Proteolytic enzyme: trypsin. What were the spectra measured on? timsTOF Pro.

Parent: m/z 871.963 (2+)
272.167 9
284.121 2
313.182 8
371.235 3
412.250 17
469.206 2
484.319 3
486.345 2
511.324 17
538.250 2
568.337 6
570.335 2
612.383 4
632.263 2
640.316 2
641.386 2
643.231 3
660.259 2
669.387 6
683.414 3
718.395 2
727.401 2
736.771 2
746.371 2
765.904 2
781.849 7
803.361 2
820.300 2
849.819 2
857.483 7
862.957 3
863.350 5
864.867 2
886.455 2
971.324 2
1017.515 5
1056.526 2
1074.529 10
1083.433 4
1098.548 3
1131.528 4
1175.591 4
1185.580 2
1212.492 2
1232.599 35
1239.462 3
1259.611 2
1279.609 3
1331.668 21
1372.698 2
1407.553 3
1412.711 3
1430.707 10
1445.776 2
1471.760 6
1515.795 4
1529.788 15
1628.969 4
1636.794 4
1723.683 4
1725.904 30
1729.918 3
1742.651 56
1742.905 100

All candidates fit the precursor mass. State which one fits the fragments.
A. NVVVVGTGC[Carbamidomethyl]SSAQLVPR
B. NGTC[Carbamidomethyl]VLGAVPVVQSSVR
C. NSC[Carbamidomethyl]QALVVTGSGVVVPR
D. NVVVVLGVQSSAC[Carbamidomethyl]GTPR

The answer is A, NVVVVGTGC[Carbamidomethyl]SSAQLVPR.

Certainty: 0.99
Fragment matches: 272.167 y2+; 371.235 y3+; 484.319 y4+; 612.383 y5+; 683.414 y6+; 857.483 y8+; 1017.515 y9+; 1074.529 y10+; 1175.591 y11+; 1232.599 y12+; 1331.668 y13+; 1430.707 y14+; 1529.788 y15+; 313.182 b3+; 412.250 b4+; 511.324 b5+; 568.337 b6+; 669.387 b7+; 886.455 b9+; 1131.528 b12+; 1259.611 b13+; 1372.698 b14+; 1471.760 b15+; 1056.526 y10-H2O+; 1412.711 y14-H2O+; 862.957 precursor-H2O++; 1742.905 precursor+